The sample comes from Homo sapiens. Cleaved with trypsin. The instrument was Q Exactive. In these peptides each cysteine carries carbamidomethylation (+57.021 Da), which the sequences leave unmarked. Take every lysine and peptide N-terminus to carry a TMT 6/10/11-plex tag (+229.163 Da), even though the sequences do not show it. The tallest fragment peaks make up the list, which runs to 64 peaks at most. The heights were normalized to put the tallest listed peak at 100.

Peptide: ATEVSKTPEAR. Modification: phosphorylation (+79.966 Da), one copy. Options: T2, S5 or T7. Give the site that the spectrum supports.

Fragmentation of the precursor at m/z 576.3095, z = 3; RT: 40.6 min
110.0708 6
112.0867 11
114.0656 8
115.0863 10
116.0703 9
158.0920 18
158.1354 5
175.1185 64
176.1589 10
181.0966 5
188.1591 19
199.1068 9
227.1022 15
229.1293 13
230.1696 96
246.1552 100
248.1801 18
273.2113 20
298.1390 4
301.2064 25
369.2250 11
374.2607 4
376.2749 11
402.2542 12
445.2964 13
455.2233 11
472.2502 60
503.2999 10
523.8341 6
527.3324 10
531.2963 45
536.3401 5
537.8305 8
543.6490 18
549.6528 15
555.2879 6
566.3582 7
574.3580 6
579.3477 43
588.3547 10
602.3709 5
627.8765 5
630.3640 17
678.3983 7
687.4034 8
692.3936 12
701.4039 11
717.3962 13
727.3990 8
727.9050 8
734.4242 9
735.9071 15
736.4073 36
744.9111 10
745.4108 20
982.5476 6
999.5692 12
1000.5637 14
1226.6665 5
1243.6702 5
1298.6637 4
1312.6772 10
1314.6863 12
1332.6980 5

The ions b6(2+) at 537.8305 and b5 at 717.3962 fit T7 and not S5. Modification at T7 explains b3 at 531.2963, b4 at 630.3640 and b5 at 717.3962; modification at T2 does not. The peptide is ATEVSKT[Phospho]PEAR; the site is T7.

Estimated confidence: very high, 99%
Interpreted peaks: y1 175.1185, y2 246.1552, y4 472.2502, b1 301.2064, b2 402.2542, b3 531.2963, b4 630.3640, b5 717.3962, b6(2+) 537.8305, y1-NH3 158.0920, y2-NH3 229.1293, y4-NH3 455.2233, y5-H3PO4 555.2879, y7-H3PO4 999.5692, b7-H3PO4(2+) 579.3477, b8-H3PO4(2+) 627.8765, b9-H3PO4(2+) 692.3936, a1 273.2113, a2 374.2607, a3 503.2999, a4 602.3709, p-H3PO4(3+) 543.6490, int. PE-CO 199.1068, int. PE 227.1022, int. PEA 298.1390, int. SK 445.2964, imm. R-NH3 112.0867, tag ion 230.1696, y7-H3PO4 isotope 1000.5637